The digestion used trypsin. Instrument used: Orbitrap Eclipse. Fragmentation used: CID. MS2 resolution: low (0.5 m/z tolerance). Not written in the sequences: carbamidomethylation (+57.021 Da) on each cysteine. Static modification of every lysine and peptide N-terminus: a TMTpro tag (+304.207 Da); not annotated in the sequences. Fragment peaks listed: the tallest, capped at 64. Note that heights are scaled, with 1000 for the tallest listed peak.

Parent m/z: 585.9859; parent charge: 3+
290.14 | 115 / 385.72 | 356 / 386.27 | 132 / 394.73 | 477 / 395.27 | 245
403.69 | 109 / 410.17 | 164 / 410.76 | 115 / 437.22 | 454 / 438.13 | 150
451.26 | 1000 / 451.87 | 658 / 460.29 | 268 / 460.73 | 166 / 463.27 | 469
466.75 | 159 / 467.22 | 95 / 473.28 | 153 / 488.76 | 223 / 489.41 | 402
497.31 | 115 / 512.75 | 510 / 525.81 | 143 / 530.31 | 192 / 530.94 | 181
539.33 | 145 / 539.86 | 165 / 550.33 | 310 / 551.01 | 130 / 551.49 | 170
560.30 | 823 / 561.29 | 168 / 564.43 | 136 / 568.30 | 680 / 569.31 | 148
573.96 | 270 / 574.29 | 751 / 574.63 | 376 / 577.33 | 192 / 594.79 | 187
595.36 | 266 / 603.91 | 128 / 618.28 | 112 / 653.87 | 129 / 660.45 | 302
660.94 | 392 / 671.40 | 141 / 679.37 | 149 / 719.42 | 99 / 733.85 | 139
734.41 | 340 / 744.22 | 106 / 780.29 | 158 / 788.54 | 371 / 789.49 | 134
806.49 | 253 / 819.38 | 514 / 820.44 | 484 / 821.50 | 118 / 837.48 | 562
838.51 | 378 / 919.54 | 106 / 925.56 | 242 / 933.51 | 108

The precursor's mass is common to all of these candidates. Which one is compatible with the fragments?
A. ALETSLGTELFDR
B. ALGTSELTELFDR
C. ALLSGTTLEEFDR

A (ALETSLGTELFDR). b and y ions that find a matching peak: 12 for A, 7 for B and 4 for C.

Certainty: 99%
Assigned peaks:
| m/z | ion |
|---|---|
| 290.14 | y2 |
| 437.22 | y3 |
| 438.13 | y3 13C |
| 451.26 | b6-H2O(2+) |
| 460.29 | b6(2+) |
| 488.76 | b7(2+) |
| 489.41 | b2 |
| 539.33 | b8(2+) |
| 550.33 | y4 |
| 603.91 | b9(2+) |
| 660.45 | b10(2+) |
| 679.37 | y5 |
| 719.42 | b4 |
| 734.41 | b11(2+) |
| 806.49 | b5 |
| 837.48 | y7 |
| 838.51 | y7 13C |
| 919.54 | b6 |
| 933.51 | y8-NH3 |